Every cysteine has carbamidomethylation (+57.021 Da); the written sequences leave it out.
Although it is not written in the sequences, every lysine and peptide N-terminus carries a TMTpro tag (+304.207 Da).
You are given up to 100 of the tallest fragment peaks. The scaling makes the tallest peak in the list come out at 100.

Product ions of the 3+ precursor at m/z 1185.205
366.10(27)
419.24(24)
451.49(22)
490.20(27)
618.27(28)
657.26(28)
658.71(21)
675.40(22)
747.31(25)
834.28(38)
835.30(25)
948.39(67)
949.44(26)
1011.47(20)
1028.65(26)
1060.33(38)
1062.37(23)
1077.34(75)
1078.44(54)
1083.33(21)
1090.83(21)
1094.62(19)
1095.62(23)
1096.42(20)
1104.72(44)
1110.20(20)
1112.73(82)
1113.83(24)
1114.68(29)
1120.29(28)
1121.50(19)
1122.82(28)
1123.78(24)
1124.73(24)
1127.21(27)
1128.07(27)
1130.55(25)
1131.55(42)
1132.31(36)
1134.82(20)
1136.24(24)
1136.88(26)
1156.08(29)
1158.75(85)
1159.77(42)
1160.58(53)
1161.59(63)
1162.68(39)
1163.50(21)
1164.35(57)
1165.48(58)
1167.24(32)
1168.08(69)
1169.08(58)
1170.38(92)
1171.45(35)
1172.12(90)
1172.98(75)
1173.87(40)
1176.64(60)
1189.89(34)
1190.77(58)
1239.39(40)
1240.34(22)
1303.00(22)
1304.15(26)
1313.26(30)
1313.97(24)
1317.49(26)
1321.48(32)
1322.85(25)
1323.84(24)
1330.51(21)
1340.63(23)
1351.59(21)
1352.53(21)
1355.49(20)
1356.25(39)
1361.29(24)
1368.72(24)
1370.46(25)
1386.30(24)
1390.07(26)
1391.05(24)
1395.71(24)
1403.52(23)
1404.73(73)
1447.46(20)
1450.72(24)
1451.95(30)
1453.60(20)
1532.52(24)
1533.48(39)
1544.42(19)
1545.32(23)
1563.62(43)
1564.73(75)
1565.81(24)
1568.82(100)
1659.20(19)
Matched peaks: 419.24 y(3), 490.20 y(4), 618.27 y(5), 747.31 y(6), 834.28 y(7), 948.39 y(8), 1077.34 y(9), 1176.64 y(10), 1403.52 y(12), 675.40 b(3), 1321.48 b(8), 1450.72 b(9), 1563.62 b(10), 1011.47 b(14)^2+, 1239.39 b(18)^2+, 657.26 b(3)-H2O, 1095.62 b(7)-H3PO4, 1351.59 b(20)-H2O^2+, 1532.52 y(13) or b(23)^2+, 835.30 y(7) iso1, 949.44 y(8) iso1, 1078.44 y(9) iso1
Putative IDs:
- QELS[Phospho]TSYQELSEELEQVVENSEQADER (0.30)
- QELSTSYQELS[Phospho]EELEQVVENSEQADER (0.30)
- QELSTS[Phospho]YQELSEELEQVVENSEQADER (0.20)
- QELST[Phospho]SYQELSEELEQVVENSEQADER (0.15)
Neutral mass: 3552.593 Da

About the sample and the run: Organism of origin: Mus musculus. Recorded for this sample: strain: Collaborative Cross strains (mixed in multiplex); material: kidney; treatment: fasted 6 hours; extract: Fe-NTA phosphopeptide enrichment; multiplexed samples: male and female mice of 58 Collaborative Cross strains plus pooled reference. Proteins were digested with trypsin. Precursor fragmentation: CID. Fragment m/z values are accurate only to about 0.5.